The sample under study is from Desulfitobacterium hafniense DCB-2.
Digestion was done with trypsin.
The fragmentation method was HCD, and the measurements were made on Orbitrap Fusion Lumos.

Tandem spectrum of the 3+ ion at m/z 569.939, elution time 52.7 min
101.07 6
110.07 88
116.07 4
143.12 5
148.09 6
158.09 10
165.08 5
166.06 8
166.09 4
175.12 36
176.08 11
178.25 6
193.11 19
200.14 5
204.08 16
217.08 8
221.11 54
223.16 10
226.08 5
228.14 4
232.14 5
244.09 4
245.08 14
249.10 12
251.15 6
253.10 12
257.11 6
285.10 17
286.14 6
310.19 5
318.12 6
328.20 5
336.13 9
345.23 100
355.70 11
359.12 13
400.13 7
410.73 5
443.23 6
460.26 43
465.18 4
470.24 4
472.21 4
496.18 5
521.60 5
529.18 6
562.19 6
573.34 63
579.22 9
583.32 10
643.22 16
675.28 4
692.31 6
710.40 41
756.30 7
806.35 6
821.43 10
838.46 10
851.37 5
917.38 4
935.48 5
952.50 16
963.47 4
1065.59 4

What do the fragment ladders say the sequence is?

Charge 3+ and m/z 569.939 put the neutral mass of the precursor at 1706.795 Da.

Series: y; read from: C-terminus; start: water plus a proton (19.018):
y1 175.12: +156.10 = R
y3 345.23: +170.11 = a mass that would fit A + V, or G + L/I
y4 460.26: +115.03 = D
y5 573.34: +113.08 = L/I
y6 710.40: +137.06 = H
y7 838.46: +128.06 = Q
y8 952.50: +114.04 = N
y9 1065.59: +113.09 = L/I
Beyond the last y ion, up to the whole peptide (MH+): 642.21 = an unread stretch

With a proton (1.007) as the starting point, the b ladder from the N-terminus reads:
b2 285.10: +284.09 = a mass that would fit H + M(+15.99)
b3 400.13: +115.03 = D
b4 529.18: +129.05 = E
b5 643.22: +114.04 = N
b6 756.30: +113.08 = L/I

Combined: [284.09]DENLNQHLD[170.11]R. These steps give only the mass of each gap. Leu and Ile weigh the same, so both are written L.

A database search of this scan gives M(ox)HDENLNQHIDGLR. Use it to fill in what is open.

284.09 Da is M(ox)H, whose residues add up to 284.094.
170.11 Da is GL, whose residues add up to 170.106.
Peptide mass: 1706.779 Da (calculated).

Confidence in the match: probable
Other candidates: MH(ox)DENLNQHIDGLR, unlikely
Fragment ions, taking the likeliest candidate: 345.23 [y3]; 110.07 [Imm-H]; 573.34 [y5]; 221.11 [b2-CH4SO]; 460.26 [y4]; 710.40 [y6]; 175.12 [y1]; 285.10 [b2]; 952.50 [y8]; 643.22 [b5]; 245.08 [int(DE)]; 359.12 [int(DEN)]; 253.10 [int(HD)]; 355.70 [y6++]; 821.43 [y7-NH3]; 838.46 [y7]; 223.16 [int(HI-CO)]; 158.09 [y1-NH3]; 336.13 [b3-CH4SO]; 579.22 [b5-CH4SO]; 217.08 [int(DE-CO)]; 400.13 [b3]; 756.30 [b6]; 443.23 [y4-NH3]; 251.15 [int(HI)]; 692.31 [b6-CH4SO]; 529.18 [b4]; 257.11 [a2]; 806.35 [b7-CH4SO]; 101.07 [Imm-Q]; 286.14 [int(IDG)]; 935.48 [y8-NH3]; 328.20 [y3-NH3]; 200.14 [int(NL-CO)]; 496.18 [int(HDEN)]; 410.73 [y7-H2O++]; 226.08 [int(EN-H2O)]; 1065.59 [y9]; 472.21 [int(DENL)]; 465.18 [b4-CH4SO]; 244.09 [int(EN)]; 228.14 [int(NL)]; 470.24 [int(NLNQ)]